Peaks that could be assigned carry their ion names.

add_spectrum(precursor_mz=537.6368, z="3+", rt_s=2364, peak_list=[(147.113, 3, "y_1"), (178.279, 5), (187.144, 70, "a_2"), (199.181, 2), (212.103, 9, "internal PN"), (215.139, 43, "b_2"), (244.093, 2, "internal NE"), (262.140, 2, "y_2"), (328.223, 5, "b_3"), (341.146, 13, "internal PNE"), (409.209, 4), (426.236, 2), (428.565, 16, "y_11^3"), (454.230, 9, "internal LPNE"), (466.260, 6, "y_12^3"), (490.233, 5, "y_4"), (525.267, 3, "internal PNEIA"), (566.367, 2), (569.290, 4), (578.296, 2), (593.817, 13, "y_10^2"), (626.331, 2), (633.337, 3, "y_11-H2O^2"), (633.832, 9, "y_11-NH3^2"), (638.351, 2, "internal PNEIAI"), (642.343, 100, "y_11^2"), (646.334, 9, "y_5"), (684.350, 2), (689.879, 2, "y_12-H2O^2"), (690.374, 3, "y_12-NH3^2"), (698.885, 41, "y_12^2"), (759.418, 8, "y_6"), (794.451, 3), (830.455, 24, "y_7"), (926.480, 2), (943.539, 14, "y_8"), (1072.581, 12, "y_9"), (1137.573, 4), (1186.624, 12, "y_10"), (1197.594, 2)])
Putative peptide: TLLPNEIAIRPMDK [confident]
Chemical formula: C71H123N19O21S
Theoretical neutral mass: 1609.8862 Da
Precursor error: +1.5 ppm
Explained intensity: 93%
Protein's organism: Homo sapiens
Observed mass: 1609.889 Da

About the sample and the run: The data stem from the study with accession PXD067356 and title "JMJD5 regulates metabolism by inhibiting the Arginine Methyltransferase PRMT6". Species listed for the study: Homo sapiens and Mus musculus. Conditions of this sample: genotype: JMJD5 wild type. Enzyme used for proteolysis: trypsin. Spectra from Orbitrap Fusion Lumos, fragmentation method HCD.